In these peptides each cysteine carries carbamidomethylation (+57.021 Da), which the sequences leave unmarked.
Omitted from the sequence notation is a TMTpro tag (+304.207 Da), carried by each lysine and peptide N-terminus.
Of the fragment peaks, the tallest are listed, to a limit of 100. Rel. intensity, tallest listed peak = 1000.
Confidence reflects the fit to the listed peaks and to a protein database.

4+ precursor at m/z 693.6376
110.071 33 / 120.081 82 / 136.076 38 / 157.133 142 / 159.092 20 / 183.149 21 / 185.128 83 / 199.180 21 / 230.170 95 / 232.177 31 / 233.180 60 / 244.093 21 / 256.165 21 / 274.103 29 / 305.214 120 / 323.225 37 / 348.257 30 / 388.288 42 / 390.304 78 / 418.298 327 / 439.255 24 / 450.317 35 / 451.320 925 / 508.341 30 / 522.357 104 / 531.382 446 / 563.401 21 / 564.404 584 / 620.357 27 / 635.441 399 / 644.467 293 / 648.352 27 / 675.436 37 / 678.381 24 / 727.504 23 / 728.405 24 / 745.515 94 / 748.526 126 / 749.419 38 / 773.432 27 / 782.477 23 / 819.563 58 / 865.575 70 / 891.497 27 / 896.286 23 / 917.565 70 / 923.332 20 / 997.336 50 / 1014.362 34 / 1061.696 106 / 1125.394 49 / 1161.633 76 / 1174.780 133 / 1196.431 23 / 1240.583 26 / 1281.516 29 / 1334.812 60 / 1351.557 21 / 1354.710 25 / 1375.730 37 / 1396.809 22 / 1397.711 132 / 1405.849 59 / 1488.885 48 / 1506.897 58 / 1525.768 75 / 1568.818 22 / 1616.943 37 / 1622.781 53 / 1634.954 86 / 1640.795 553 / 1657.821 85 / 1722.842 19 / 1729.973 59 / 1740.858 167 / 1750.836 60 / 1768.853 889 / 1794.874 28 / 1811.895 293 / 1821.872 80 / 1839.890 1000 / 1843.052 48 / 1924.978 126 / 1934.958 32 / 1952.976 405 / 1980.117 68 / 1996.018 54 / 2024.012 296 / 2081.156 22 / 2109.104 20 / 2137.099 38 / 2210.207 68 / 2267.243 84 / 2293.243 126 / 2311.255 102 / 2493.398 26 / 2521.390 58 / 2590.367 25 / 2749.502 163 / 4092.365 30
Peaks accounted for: no ion series assigned
Candidate sequences: unassigned
Measured neutral mass: 2770.521 Da

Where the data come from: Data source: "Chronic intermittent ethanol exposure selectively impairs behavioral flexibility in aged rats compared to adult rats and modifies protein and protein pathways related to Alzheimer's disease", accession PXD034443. In terms of species, the sample is from Rattus norvegicus. Sample conditions: material: hippocampus; time: aged (70 weeks old at start); tmt mix: ethanol gavage and water gavage rats; fraction: 24. Digested with trypsin. For these measurements the instrument was Q Exactive HF.